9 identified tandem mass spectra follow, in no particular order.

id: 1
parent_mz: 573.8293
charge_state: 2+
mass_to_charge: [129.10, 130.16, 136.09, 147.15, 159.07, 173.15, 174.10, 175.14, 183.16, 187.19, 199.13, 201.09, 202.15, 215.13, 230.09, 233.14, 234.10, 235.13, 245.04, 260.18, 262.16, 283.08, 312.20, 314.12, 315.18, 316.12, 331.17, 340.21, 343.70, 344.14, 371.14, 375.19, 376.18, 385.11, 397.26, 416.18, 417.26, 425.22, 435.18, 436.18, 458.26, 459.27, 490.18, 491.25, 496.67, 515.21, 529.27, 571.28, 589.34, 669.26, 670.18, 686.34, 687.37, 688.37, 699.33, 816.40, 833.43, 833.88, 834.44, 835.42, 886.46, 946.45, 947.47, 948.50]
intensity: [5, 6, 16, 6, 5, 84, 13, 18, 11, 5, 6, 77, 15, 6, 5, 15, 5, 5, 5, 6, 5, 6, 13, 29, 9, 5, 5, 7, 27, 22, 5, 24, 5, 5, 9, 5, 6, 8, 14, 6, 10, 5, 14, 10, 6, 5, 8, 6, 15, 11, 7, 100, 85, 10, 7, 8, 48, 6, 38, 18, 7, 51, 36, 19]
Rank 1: TVLFPVDLSR (prob. 99%)
Monoisotopic mass: 1145.6445 Da | Precursor error: -0.4 ppm
Peak annotations:
- 173.15: a2
- 175.14: y1
- 183.16: b2-18
- 201.09: b2
- 245.04: y2-17
- 262.16: y2
- 314.12: b3
- 343.70: y6^2
- 375.19: y3
- 376.18: y3 iso1
- 417.26: y7^2
- 490.18: y4
- 571.28: y5-18
- 589.34: y5
- 669.26: y6-17
- 686.34: y6
- 816.40: y7-17
- 833.43: y7
- 946.45: y8
- 947.47: y8 iso1

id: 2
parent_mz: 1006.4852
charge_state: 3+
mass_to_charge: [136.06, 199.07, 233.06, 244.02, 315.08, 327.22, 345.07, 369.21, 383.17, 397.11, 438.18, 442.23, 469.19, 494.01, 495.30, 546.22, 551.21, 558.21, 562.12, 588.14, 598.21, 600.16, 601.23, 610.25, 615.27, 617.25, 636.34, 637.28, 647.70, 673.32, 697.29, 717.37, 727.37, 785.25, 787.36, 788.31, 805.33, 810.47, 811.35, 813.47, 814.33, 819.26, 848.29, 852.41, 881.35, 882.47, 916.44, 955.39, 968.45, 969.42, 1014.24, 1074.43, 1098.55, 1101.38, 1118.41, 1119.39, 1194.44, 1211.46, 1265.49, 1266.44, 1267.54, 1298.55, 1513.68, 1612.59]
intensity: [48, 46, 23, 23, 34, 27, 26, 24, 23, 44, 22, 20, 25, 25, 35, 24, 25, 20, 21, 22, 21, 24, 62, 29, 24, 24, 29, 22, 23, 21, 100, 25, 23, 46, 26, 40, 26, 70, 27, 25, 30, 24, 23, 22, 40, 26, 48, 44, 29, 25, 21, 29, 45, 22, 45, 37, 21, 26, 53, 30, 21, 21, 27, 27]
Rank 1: LGIAGGEENGGYFIVDLTNESALSDYQGK (prob. 90%)
Monoisotopic mass: 3016.4302 Da | Precursor error: +1.2 ppm
Peak annotations:
- 136.06: imm. Y
- 327.22: a4
- 469.19: b6
- 495.30: y4
- 598.21: b7
- 610.25: y5
- 697.29: y6
- 727.37: b8
- 810.47: y7
- 811.35: y7 iso1
- 813.47: a9
- 881.35: y8
- 882.47: y8 iso1
- 955.39: b11
- 968.45: y9
- 1101.38: b12-17
- 1118.41: b12
- 1119.39: b12 iso1
- 1194.44: y11-17
- 1211.46: y11
- 1265.49: b13
- 1266.44: b13 iso1

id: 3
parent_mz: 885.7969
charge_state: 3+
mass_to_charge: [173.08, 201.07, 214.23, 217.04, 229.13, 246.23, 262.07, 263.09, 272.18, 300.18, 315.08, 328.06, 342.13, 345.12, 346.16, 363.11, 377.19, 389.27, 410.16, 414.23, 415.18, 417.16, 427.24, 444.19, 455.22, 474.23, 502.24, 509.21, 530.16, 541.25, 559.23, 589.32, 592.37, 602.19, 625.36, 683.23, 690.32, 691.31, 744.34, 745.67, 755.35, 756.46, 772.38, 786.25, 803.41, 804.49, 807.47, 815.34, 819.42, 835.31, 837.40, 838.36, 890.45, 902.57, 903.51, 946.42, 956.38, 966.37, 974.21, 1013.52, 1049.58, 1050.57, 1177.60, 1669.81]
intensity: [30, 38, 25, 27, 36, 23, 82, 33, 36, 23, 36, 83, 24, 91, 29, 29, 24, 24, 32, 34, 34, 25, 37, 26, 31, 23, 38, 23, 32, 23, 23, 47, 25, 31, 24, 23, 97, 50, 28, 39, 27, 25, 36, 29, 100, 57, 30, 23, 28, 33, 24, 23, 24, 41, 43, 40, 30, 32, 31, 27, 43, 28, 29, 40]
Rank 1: FNTVVNNVVFNDDQFVITSLNKK (prob. 99%)
Monoisotopic mass: 2654.3704 Da | Precursor error: -0.6 ppm
Peak annotations:
- 262.07: b2
- 345.12: b3-18
- 363.11: b3
- 389.27: y3
- 444.19: b4-18
- 502.24: y4
- 589.32: y5
- 690.32: y6
- 691.31: y6 iso1
- 803.41: y7
- 804.49: y7 iso1
- 835.31: y14^2
- 902.57: y8
- 1049.58: y9
- 1050.57: y9 iso1
- 1177.60: y10

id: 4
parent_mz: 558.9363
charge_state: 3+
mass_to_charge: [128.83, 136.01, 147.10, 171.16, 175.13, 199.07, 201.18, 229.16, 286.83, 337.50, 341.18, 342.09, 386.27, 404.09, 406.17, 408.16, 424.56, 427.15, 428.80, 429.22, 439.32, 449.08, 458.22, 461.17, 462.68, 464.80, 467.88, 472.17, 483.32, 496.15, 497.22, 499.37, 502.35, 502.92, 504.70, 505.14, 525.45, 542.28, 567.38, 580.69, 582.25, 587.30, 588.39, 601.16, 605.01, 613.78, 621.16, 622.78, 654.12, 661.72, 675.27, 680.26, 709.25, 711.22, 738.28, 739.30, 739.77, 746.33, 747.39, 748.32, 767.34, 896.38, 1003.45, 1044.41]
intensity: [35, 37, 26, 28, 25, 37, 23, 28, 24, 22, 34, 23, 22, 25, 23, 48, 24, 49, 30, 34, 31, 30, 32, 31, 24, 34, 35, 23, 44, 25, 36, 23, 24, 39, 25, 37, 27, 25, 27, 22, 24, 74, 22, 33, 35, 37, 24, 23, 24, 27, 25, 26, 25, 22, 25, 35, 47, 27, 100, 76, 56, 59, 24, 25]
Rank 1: AAILDM(ox)HC(cam)PSSSTIR (prob. 85%); alternatively something else (prob. 15%)
Monoisotopic mass: 1673.7865 Da | Precursor error: +0.3 ppm
Peak annotations:
- 175.13: y1
- 464.80: b8^2
- 654.12: y11^2
- 747.39: y7
- 767.34: y13^2
- 1044.41: y9

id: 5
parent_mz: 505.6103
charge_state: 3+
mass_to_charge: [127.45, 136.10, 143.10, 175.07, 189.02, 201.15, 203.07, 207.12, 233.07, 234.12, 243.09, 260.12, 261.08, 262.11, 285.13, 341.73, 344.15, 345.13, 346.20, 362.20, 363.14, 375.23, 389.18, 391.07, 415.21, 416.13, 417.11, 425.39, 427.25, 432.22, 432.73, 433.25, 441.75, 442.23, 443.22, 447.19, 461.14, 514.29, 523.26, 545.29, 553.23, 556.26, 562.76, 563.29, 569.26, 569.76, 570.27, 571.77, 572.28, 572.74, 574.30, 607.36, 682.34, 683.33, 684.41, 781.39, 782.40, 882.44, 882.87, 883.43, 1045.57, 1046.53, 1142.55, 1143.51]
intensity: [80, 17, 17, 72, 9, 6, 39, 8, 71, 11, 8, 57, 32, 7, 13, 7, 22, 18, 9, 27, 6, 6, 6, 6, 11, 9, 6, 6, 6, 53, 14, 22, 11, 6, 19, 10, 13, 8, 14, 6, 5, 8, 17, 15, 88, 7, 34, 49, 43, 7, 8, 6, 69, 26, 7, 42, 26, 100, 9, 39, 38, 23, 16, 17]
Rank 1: AMGLPYTVLHGSIR (prob. 99%)
Monoisotopic mass: 1513.8075 Da | Precursor error: +1.0 ppm
Peak annotations:
- 136.10: imm. Y
- 175.07: y1
- 203.07: b2
- 260.12: b3
- 285.13: y5^2
- 341.73: y6^2
- 375.23: y3
- 391.07: y7^2
- 415.21: y4-17
- 432.22: y4
- 441.75: y8^2
- 514.29: y9-18^2
- 523.26: y9^2
- 563.29: y10-17^2 or y10-18^2
- 569.26: y5
- 571.77: y10^2
- 682.34: y6
- 683.33: y6 iso1
- 781.39: y7
- 782.40: y7 iso1
- 882.44: y8
- 1045.57: y9
- 1046.53: y9 iso1
- 1142.55: y10

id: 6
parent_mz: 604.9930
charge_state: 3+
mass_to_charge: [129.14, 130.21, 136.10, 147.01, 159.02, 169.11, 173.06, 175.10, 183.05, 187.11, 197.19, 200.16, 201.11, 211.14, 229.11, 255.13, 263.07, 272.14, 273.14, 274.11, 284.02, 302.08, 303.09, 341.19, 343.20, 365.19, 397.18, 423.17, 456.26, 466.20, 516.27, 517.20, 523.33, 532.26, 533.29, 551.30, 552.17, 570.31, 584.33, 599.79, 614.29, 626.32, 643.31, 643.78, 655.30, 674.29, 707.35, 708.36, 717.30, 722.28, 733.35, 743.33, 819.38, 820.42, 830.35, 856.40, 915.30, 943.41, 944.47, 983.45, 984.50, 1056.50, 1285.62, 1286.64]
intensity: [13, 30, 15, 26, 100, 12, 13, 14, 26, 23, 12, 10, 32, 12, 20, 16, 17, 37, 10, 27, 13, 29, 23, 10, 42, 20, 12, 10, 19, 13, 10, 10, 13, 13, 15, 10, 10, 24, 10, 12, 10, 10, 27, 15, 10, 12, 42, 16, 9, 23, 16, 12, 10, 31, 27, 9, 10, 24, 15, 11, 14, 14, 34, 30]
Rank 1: LDWISSQYLHNLPVK (prob. 99%)
Monoisotopic mass: 1811.9570 Da | Precursor error: +0.1 ppm
Peak annotations:
- 136.10: imm. Y
- 147.01: y1
- 159.02: imm. W
- 201.11: a2
- 211.14: b2-18
- 229.11: b2
- 343.20: y3
- 397.18: b3-18
- 456.26: y4
- 570.31: y5
- 599.79: y10^2
- 643.31: y11^2
- 674.29: a6
- 707.35: y6
- 708.36: y6 iso1
- 820.42: y7
- 830.35: b7
- 983.45: y8
- 1285.62: y11
- 1286.64: y11 iso1

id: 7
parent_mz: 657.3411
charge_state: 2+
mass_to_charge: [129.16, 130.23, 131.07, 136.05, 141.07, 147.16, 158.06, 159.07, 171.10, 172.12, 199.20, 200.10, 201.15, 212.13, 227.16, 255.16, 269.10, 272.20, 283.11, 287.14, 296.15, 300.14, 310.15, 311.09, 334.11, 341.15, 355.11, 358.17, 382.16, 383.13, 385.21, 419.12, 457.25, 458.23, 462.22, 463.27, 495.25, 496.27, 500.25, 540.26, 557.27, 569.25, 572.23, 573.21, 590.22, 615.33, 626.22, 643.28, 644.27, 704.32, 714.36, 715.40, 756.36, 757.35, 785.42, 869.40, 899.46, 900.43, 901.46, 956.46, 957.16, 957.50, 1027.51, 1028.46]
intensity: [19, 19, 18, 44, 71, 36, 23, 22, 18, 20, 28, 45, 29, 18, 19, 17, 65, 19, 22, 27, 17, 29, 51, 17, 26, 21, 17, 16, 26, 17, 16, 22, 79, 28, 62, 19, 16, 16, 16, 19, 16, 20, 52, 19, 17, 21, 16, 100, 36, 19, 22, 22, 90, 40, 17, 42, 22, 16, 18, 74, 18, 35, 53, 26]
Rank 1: GTQASLIADFYK (prob. 99%)
Monoisotopic mass: 1312.6663 Da | Precursor error: +1.0 ppm
Peak annotations:
- 129.16: y1-18
- 136.05: imm. Y
- 141.07: b2-18
- 147.16: y1
- 159.07: b2
- 269.10: b3-18
- 287.14: b3
- 310.15: y2
- 341.15: b4-17
- 358.17: b4
- 457.25: y3
- 458.23: y3 iso1
- 540.26: b6-18
- 572.23: y4
- 573.21: y4 iso1
- 626.22: y5-17
- 643.28: y5
- 644.27: y5 iso1
- 714.36: a8
- 756.36: y6
- 757.35: y6 iso1
- 869.40: y7
- 956.46: y8
- 1027.51: y9
- 1028.46: y9 iso1

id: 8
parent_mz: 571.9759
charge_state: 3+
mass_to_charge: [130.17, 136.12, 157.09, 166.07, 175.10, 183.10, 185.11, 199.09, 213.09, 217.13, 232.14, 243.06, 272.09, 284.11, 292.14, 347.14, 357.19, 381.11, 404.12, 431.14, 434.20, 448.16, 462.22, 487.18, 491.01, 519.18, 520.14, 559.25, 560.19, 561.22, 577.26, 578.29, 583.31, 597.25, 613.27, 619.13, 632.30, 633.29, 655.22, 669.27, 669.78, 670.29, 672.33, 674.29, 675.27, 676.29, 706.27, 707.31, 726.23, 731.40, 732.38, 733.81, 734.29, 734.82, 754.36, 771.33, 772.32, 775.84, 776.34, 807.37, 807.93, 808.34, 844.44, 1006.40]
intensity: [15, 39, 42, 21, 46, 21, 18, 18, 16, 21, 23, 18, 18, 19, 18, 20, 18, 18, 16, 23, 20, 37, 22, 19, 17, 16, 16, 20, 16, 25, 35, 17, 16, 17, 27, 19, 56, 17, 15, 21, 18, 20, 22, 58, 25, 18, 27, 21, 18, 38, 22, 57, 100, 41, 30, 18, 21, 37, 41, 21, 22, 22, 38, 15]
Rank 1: QSGDVGQVVIVAITDGR (prob. 99%)
Monoisotopic mass: 1712.9057 Da | Precursor error: +0.1 ppm
Peak annotations:
- 157.09: y1-18
- 175.10: y1
- 199.09: b2-17
- 232.14: y2
- 347.14: y3
- 431.14: y4-17
- 448.16: y4
- 487.18: b5
- 561.22: y5
- 577.26: b12^2
- 632.30: y6
- 633.29: y6 iso1
- 655.22: b7-17
- 672.33: b7
- 731.40: y7
- 732.38: y7 iso1
- 771.33: b8
- 844.44: y8

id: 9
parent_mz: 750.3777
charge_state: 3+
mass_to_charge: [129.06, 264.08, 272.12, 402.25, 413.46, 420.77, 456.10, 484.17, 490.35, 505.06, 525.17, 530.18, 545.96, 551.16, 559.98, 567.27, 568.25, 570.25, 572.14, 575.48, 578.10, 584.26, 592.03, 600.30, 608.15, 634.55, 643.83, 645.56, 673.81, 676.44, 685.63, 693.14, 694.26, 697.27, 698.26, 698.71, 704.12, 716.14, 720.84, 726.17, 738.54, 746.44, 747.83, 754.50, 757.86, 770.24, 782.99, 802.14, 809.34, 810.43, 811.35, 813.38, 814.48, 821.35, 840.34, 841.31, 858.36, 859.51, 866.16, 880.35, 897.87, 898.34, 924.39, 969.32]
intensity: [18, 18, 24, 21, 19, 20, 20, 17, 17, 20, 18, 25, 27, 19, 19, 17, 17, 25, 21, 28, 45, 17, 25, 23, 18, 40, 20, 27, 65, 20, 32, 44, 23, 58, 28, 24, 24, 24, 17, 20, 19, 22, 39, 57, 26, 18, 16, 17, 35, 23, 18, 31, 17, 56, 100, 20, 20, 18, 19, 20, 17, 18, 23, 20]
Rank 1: GRQPEEINKDLEPGNYYVK (prob. 90%)
Monoisotopic mass: 2248.1124 Da | Precursor error: -0.5 ppm
Peak annotations:
- 129.06: y1-18
- 551.16: b5-17
- 568.25: b5
- 572.14: y4
- 584.26: b10^2
- 697.27: b6
- 698.26: b6 iso1
- 720.84: y12^2
- 840.34: y7
- 841.31: y7 iso1
- 924.39: b8
- 969.32: y8

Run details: The sample derives from Trichodesmium erythraeum IMS101. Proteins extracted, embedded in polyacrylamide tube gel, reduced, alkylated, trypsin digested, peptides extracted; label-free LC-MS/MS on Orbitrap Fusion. The sample: strain: IMS101. The protein sample was treated with trypsin for digestion. Mass spectrometer used: Orbitrap Fusion. The fragment scans are low resolution (about ±0.5 m/z).